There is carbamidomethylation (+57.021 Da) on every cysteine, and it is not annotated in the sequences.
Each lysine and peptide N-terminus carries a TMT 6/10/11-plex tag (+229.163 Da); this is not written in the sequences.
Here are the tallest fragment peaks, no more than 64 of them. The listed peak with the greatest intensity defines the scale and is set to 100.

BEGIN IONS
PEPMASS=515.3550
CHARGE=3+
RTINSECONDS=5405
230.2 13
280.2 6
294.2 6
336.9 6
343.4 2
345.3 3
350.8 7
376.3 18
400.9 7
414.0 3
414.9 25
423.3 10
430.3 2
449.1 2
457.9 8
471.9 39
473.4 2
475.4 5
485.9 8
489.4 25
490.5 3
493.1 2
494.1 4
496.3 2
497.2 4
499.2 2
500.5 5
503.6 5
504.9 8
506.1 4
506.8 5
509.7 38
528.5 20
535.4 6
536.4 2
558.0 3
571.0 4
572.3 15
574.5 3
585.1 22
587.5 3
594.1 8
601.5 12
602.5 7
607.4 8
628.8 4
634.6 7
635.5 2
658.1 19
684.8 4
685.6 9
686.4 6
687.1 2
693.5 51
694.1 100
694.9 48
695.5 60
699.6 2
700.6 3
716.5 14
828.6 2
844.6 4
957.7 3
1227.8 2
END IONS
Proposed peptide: KLQNIIK (confidence 0.60); KLQNLLK (confidence 0.40)
Interpreted peaks (best match): y1 = 376.3, y2 = 489.4, y4 = 716.5, y5 = 844.6, y6 = 957.7, b1 = 587.5, b1^2+ = 294.2, b2 = 700.6, b3 = 828.6, b3^2+ = 414.9, b4^2+ = 471.9, b5^2+ = 528.5, b6^2+ = 585.1, precursor-18^3+ = 509.7, y2 isotope = 490.5

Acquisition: The specimen is from Homo sapiens. Conditions of this sample: run type: fraction series; strain: Jurkat; material: cells; health: T-cell acute lymphoblastic leukemia cell line; time: 4 hours; tmt channels: vehicle (DMSO) x3, ALV1 1 µM, ALV2 1 µM; fraction: 8. Protein digestion was performed with trypsin. Precursors were fragmented using CID; instrument: Orbitrap Fusion Lumos. Fragment m/z values are accurate only to about 0.5.